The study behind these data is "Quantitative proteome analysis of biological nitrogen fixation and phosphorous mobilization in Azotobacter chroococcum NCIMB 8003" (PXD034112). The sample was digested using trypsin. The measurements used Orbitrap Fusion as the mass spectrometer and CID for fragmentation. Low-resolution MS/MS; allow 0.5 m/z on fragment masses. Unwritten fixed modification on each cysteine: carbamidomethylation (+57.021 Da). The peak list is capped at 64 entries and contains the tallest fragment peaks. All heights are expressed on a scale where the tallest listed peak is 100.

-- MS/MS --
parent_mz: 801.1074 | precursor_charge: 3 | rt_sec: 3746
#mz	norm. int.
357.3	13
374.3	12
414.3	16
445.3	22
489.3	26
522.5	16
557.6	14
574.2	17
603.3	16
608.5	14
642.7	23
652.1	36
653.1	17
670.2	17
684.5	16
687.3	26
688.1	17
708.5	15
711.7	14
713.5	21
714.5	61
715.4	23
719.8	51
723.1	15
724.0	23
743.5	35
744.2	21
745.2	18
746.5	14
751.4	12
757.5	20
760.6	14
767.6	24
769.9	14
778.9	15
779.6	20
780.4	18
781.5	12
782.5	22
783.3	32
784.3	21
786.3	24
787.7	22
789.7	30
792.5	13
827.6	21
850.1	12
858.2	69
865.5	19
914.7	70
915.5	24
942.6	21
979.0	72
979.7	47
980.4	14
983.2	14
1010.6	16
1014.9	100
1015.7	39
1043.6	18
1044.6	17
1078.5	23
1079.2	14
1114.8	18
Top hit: MNKAELIDAISTATDLPKATAAR
Match probability: 99%
Chemical formula: C102H177N29O35S | Error: +13.4 ppm | Intensity explained: 47% | Neutral mass: 2400.300 Da
Fragment annotation:
y5: 489.3
y7: 714.5
y8: 827.6
y8++: 414.3
y9: 942.6
y12++: 608.5
y13++: 652.1
y14++: 708.5
y15++: 744.2
y17++: 858.2
y18++: 914.7
y19++: 979.0
y20++: 1014.9
b3: 374.3
b4: 445.3
b5: 574.2
b6: 687.3
b7-H2O: 782.5
y21+++ or b21+++: 719.8
y21++ or b21++: 1078.5
y7 M+1: 715.4